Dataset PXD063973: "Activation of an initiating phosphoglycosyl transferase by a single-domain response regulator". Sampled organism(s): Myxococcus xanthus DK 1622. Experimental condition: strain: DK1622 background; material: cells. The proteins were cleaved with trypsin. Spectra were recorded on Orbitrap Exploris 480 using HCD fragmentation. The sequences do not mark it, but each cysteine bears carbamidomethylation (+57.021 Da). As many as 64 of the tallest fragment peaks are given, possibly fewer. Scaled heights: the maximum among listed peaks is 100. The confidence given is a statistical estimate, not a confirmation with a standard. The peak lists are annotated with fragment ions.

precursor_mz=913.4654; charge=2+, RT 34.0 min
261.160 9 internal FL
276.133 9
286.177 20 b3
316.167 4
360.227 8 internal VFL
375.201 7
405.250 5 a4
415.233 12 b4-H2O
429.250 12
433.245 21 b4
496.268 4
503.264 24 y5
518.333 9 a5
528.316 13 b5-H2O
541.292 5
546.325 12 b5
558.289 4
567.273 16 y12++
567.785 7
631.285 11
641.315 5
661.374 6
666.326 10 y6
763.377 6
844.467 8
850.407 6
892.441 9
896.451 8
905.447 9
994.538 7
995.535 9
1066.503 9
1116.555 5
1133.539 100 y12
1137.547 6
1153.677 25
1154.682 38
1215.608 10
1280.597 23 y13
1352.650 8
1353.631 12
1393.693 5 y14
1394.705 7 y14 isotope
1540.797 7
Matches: {"SVVFLFPGGGAQYPGMAK": "fairly high, 90%"}
Modifications: none; Elemental formula: C86H128N20O22S; Calculated mass: 1824.9233 Da; Mass error: -3.8 ppm; Bond coverage: 6 of 17; From protein: Polyketide/non-ribosomal peptide synthetase (MXAN_2798, Q1D8K8); Precursor neutral mass: 1824.916 Da; Residues whose order the peaks leave open: S1-V3, P7-Q12, P14-K18